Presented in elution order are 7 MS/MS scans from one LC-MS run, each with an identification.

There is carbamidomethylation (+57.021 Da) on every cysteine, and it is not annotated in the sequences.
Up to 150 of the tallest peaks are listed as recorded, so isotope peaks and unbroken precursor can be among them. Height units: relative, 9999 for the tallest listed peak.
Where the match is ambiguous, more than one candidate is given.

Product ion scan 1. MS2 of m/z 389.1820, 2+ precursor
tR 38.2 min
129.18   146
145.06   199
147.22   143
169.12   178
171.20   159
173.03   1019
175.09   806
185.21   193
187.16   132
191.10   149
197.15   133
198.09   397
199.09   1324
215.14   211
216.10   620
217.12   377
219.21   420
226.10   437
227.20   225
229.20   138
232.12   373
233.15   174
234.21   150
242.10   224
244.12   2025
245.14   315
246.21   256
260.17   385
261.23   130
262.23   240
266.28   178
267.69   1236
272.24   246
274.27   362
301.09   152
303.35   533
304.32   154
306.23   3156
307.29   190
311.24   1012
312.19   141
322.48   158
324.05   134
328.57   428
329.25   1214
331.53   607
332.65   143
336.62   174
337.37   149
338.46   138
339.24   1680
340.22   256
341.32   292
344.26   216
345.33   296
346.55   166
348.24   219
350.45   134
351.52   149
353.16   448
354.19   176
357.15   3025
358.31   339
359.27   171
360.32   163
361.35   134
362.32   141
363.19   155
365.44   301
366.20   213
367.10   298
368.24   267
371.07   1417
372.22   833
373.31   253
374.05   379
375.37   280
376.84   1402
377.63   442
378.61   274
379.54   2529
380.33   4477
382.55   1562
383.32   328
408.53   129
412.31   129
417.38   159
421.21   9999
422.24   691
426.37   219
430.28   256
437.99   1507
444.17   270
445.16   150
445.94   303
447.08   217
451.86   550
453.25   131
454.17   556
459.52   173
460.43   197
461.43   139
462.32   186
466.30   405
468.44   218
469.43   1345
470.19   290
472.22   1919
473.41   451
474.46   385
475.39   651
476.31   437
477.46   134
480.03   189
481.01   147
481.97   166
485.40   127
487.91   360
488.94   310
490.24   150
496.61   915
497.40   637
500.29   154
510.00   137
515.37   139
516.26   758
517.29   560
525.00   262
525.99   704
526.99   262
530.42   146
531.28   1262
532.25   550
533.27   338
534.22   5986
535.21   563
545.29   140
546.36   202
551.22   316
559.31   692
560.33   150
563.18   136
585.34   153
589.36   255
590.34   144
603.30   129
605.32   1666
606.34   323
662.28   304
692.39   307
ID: N(+0.98)GAIDMR (99%)
Fragment annotation:
173.03	b2
175.09	y1
216.10	a3
226.10	b3-H2O
244.12	b3
267.69	y4²⁺
306.23	y2
339.24	b4-H2O
357.15	b4
358.31	b4 iso1
380.33	prec-H2O²⁺
421.21	y3
422.24	y3 iso1
454.17	b5-H2O
472.22	b5
473.41	b5 iso1
516.26	y4-H2O
534.22	y4
535.21	y4 iso1
605.32	y5
606.34	y5 iso1

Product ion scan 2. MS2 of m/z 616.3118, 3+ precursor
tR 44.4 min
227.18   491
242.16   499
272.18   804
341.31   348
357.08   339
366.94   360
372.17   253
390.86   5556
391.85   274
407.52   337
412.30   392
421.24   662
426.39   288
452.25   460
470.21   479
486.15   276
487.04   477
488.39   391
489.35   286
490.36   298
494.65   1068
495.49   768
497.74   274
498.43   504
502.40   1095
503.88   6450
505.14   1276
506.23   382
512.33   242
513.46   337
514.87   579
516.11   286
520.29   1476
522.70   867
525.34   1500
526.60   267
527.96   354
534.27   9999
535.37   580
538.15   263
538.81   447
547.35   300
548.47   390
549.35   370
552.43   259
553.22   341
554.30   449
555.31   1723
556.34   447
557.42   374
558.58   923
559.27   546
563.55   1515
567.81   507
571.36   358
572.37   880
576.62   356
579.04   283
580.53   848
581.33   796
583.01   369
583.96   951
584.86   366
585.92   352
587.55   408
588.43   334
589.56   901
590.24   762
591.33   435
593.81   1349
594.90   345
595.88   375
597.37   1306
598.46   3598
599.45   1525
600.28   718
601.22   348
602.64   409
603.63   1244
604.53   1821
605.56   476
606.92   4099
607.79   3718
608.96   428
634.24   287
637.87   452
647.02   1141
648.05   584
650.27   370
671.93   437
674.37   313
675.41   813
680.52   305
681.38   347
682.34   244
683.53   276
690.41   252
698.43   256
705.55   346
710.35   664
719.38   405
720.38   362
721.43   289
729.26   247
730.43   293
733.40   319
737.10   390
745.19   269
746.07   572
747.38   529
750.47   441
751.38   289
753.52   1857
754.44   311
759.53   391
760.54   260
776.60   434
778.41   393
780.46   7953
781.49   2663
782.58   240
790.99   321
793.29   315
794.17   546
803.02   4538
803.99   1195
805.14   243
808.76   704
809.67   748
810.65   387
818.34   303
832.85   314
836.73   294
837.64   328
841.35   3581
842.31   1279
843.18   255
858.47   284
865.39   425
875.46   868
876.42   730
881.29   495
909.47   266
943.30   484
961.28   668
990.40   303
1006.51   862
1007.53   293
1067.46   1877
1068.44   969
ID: SQHVTAGCPEPQGPILR (99%)
Fragment annotation:
390.86	y7²⁺
452.25	b4
498.43	y4
503.88	y9²⁺
525.34	b10-H2O²⁺ or a5
534.27	b10²⁺
553.22	b5
555.31	y5
556.34	y5 iso1
583.96	y10²⁺
647.02	b12²⁺
675.41	b13²⁺
681.38	b7
780.46	y7
781.49	y7 iso1
841.35	b8
842.31	b8 iso1
909.47	y8
1006.51	y9
1007.53	y9 iso1
1067.46	b10
1068.44	b10 iso1

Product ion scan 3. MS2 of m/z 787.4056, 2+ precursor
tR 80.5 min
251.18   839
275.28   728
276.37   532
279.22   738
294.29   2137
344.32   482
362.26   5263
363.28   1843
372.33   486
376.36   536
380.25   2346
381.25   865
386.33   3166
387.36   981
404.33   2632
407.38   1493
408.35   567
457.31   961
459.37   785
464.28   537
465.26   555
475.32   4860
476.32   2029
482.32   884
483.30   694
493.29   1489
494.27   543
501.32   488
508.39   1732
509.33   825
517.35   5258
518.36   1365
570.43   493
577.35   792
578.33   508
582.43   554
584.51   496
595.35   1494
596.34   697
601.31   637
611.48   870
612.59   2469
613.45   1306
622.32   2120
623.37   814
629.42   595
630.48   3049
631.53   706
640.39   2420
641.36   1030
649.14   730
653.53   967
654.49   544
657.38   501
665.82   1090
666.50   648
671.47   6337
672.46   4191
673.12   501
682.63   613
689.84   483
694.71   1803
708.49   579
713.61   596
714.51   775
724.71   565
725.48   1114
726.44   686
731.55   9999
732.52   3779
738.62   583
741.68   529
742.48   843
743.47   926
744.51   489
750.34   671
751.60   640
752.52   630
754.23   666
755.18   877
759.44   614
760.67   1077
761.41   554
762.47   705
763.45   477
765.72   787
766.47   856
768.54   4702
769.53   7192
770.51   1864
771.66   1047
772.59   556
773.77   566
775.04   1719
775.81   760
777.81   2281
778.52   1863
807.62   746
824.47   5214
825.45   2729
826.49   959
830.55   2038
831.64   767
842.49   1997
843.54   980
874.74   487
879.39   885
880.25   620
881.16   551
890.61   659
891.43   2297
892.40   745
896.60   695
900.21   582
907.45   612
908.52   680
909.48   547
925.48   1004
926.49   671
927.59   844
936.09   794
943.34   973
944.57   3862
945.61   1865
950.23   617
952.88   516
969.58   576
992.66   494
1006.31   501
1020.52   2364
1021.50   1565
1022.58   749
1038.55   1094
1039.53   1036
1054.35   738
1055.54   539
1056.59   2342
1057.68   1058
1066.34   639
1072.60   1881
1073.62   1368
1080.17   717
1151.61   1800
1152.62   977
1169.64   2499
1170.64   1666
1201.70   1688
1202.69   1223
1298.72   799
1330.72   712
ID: ELEEQNVTLLEQK via the M+1 peak (90%)
Fragment annotation:
275.28	y2
344.32	a3
372.33	b3
404.33	y3
501.32	b4
517.35	y4
518.36	y4 iso1
629.42	b5
630.48	y5
631.53	y5 iso1
714.51	y6-NH3
731.55	y6
732.52	y6 iso1
743.47	b6
744.51	b6 iso1
824.47	b7-H2O
830.55	y7
831.64	y7 iso1
842.49	b7
843.54	b7 iso1
925.48	b8-H2O
927.59	y8-NH3
944.57	y8
945.61	y8 iso1
1038.55	b9-H2O
1056.59	b9
1057.68	b9 iso1
1072.60	y9
1073.62	y9 iso1
1151.61	b10-H2O
1169.64	b10
1170.64	b10 iso1
1201.70	y10
1202.69	y10 iso1
1298.72	b11
1330.72	y11

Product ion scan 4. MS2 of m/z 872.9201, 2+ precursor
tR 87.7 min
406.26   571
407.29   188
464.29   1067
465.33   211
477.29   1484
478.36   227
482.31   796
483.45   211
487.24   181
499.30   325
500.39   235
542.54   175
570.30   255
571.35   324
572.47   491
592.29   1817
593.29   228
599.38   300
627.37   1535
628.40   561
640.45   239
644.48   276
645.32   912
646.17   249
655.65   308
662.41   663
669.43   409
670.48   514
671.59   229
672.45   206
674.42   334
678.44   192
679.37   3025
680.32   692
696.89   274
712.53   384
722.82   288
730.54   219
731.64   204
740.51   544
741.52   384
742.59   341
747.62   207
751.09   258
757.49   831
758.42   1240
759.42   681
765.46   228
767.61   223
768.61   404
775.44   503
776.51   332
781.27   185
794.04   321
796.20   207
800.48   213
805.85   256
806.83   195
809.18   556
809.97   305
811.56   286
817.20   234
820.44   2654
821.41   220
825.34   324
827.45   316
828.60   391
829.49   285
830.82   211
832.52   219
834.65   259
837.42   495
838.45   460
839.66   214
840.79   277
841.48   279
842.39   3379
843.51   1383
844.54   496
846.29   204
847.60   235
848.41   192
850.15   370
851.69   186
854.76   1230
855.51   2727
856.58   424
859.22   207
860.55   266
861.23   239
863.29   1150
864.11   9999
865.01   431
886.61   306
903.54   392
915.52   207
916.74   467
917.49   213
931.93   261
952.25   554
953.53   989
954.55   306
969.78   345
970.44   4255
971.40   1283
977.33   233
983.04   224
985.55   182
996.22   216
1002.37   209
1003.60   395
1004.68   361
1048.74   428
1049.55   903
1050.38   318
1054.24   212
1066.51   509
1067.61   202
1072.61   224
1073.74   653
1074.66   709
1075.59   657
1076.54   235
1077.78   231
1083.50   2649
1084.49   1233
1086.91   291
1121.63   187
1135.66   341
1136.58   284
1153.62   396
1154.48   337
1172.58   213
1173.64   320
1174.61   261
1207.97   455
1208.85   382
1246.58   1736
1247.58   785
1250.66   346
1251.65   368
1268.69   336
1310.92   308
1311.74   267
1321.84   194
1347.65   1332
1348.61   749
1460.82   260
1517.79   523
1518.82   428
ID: QVGLTYIQYSN(+0.98)ACAR (99%)
Fragment annotation:
406.26	y3
407.29	y3 iso1
477.29	y4
478.36	y4 iso1
482.31	b5-NH3
483.45	b5-NH3 iso1
499.30	b5
592.29	y5
593.29	y5 iso1
645.32	b6-NH3
646.17	b6-NH3 iso1
662.41	b6
679.37	y6
680.32	y6 iso1
757.49	b7-H2O
758.42	b7-NH3
775.44	b7
825.34	y7-NH3
842.39	y7
843.51	y7 iso1
864.11	prec-H2O²⁺
903.54	b8
970.44	y8
971.40	y8 iso1
1049.55	b9-NH3
1050.38	b9-NH3 iso1
1083.50	y9
1084.49	y9 iso1
1135.66	b10-H2O
1153.62	b10
1154.48	b10 iso1
1246.58	y10
1247.58	y10 iso1
1250.66	b11-H2O
1251.65	b11-NH3
1268.69	b11
1347.65	y11
1348.61	y11 iso1
1517.79	y13
1518.82	y13 iso1

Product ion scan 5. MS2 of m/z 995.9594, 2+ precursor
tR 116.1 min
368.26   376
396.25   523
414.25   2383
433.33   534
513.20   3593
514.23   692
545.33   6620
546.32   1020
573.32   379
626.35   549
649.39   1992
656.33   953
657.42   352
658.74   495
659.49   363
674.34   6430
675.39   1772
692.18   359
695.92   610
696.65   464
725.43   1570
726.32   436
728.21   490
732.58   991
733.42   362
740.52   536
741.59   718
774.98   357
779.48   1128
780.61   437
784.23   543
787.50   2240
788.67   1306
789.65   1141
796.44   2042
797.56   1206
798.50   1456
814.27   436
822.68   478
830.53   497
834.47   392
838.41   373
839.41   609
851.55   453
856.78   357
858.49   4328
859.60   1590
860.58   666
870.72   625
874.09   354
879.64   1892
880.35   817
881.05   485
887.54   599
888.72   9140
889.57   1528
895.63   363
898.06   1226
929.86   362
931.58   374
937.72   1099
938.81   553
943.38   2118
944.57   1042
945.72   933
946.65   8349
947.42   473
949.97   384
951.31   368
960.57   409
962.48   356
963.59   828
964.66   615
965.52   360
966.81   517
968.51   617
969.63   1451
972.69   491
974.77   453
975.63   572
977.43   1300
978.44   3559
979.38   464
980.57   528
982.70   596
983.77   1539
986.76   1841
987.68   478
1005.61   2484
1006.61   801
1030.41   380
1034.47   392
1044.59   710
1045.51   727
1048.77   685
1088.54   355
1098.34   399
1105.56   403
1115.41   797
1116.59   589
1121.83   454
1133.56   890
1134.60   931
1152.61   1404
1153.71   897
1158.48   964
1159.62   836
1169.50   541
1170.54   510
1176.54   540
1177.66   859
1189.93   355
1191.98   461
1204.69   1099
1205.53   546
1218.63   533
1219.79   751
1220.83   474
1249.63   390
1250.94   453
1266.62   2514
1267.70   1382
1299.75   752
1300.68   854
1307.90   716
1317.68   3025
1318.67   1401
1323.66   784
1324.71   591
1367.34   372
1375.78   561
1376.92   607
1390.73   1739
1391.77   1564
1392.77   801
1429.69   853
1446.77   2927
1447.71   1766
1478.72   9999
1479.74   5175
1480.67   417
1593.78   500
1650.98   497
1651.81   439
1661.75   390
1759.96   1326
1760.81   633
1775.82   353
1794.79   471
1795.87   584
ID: VPGSGDPDNFFAIEPTN(+0.98)GR (95%)
Fragment annotation:
513.20	b6
514.23	b6 iso1
545.33	y5
546.32	y5 iso1
656.33	y6-H2O
674.34	y6
675.39	y6 iso1
725.43	b8
726.32	b8 iso1
787.50	y7
788.67	y7 iso1
839.41	b9
858.49	y8
859.60	y8 iso1
898.06	y17²⁺
946.65	y18²⁺
968.51	b10-H2O
1005.61	y9
1006.61	y9 iso1
1105.56	a11
1133.56	b11
1134.60	y10-H2O
1152.61	y10
1153.71	y10 iso1
1204.69	b12
1205.53	b12 iso1
1249.63	y11-NH3
1266.62	y11
1267.70	y11 iso1
1299.75	b13-H2O
1300.68	b13-NH3
1317.68	b13
1318.67	b13 iso1
1429.69	b14-NH3
1446.77	b14
1447.71	b14 iso1
1478.72	y13
1479.74	y13 iso1
1593.78	y14
1759.96	b17
1760.81	b17 iso1
1794.79	y17
1795.87	y17 iso1

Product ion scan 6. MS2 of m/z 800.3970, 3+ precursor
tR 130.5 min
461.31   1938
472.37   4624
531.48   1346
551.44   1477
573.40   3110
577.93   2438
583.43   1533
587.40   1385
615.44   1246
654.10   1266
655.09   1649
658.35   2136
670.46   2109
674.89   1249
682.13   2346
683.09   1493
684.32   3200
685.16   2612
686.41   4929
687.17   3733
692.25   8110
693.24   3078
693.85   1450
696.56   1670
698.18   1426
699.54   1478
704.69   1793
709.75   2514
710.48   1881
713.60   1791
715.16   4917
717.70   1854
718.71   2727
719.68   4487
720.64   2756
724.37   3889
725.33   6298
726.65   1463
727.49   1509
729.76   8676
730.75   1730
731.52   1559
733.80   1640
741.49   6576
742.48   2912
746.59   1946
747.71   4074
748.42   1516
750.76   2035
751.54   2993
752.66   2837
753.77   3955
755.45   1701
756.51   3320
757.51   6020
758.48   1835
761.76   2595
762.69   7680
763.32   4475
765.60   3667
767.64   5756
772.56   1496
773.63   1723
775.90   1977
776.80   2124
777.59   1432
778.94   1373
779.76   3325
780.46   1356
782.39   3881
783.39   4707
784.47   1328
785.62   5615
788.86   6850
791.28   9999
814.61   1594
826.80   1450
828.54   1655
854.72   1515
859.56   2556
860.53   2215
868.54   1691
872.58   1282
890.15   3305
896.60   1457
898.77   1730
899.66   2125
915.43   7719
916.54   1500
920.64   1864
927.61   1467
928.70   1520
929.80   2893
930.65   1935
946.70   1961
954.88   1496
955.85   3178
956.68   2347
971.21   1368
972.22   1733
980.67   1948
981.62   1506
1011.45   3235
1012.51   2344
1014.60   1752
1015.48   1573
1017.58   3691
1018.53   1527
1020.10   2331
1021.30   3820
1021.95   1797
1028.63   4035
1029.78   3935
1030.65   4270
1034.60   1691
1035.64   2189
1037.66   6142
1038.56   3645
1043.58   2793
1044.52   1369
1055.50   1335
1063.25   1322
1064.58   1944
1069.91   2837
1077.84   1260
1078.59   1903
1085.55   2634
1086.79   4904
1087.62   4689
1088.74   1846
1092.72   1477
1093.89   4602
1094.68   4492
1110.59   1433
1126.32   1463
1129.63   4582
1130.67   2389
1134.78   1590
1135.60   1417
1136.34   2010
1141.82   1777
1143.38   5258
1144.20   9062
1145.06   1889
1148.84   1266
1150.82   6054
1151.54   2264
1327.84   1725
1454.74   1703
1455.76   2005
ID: INEDANEMLNRAPAGSLQDLAR via the M+1 peak (85%); else INEDAN(+0.98)EMLNRAPAGSLQDLAR (5%)
Either deamidation, or the instrument picked a heavier isotope.
Fragment annotation (best match):
686.41	b12²⁺
715.16	y6
724.37	y20³⁺
741.49	y14²⁺
898.77	b17²⁺
1021.30	y19²⁺
1126.32	b10-H2O
1143.38	y21²⁺
1144.20	b10
1145.06	b10 iso1

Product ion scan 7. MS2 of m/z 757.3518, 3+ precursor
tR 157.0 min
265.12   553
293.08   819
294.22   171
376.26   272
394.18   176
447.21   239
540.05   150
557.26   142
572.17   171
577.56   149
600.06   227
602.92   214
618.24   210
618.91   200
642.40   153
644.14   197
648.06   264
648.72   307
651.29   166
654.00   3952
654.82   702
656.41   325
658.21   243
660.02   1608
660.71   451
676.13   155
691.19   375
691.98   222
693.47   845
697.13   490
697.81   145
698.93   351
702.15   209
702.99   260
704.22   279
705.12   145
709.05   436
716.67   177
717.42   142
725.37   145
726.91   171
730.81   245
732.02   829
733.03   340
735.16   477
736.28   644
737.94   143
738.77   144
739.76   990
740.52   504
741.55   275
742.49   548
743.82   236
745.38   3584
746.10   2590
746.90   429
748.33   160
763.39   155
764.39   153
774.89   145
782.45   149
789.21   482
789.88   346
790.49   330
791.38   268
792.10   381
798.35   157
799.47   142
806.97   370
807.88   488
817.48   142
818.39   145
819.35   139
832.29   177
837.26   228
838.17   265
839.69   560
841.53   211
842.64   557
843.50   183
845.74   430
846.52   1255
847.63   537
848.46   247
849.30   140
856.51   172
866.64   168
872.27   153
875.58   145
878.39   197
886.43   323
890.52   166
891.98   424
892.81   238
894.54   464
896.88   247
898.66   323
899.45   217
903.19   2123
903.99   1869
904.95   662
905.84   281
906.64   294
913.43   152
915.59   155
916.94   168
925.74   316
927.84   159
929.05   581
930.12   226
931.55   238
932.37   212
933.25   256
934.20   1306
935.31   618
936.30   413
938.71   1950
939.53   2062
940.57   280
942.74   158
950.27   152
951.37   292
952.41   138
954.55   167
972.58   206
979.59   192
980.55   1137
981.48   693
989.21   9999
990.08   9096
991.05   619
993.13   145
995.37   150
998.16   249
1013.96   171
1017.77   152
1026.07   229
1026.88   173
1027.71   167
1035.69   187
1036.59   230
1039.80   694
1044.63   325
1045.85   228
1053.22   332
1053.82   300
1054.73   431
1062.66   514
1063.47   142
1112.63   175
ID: YETANNN(+0.98)GVAHFLEHMFFK (90%)
Fragment annotation:
293.08	b2
654.00	y10²⁺
693.47	b6
732.02	y12²⁺
846.52	y14²⁺
903.19	y15²⁺
938.71	y16²⁺
989.21	b17²⁺

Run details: The sample derives from Magallana gigas. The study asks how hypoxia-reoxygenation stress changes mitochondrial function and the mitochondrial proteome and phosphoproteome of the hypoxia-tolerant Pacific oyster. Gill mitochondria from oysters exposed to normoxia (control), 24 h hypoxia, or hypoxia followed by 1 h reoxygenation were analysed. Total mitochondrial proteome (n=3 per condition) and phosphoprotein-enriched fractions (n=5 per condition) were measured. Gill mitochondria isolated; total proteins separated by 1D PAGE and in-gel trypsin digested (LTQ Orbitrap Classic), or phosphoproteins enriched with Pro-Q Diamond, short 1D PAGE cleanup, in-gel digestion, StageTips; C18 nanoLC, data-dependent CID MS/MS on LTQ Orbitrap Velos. Conditions of this sample: material: gill mitochondria; extract: phosphoprotein-enriched mitochondrial proteins. Protease used: trypsin. Ion dissociation was performed by CID. Expect fragment mass errors of up to 0.5 m/z.